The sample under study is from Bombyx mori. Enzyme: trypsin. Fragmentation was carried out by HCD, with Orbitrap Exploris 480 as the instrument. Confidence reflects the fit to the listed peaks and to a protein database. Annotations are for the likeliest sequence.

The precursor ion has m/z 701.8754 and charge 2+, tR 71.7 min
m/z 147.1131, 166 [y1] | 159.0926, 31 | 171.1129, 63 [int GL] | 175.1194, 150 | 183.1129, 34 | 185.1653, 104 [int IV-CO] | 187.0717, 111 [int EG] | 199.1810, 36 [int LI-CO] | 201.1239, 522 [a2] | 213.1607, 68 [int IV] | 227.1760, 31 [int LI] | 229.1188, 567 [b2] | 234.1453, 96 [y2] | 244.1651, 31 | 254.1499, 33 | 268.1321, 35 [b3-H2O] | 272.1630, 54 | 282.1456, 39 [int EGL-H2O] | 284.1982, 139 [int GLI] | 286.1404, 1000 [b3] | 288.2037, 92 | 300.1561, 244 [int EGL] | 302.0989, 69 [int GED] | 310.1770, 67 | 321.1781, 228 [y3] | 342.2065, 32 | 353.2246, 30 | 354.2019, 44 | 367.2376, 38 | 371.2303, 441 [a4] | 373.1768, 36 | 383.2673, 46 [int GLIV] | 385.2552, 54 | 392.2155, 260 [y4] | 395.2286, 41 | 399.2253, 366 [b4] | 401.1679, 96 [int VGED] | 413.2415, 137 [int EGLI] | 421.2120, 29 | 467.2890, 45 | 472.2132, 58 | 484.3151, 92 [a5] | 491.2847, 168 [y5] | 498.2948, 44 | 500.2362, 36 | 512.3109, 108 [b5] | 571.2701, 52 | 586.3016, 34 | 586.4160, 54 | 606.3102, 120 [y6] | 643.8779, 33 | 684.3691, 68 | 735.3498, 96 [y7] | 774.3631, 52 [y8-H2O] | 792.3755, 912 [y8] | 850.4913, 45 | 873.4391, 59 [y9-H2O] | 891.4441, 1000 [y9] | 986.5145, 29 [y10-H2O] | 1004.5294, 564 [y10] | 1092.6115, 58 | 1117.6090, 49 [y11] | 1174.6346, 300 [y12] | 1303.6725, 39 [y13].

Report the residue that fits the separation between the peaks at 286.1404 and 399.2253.
The residue matching the gap of 113.0849 is leucine or isoleucine (L/I), residue mass 113.0841.

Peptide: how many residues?
14 residues in total.

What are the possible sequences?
{"VEGLIVGEDVASSK": 0.99}

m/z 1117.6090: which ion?
Peak m/z 1117.6090 -> y11: the last 11 residues (LIVGEDVASSK), charge 1+.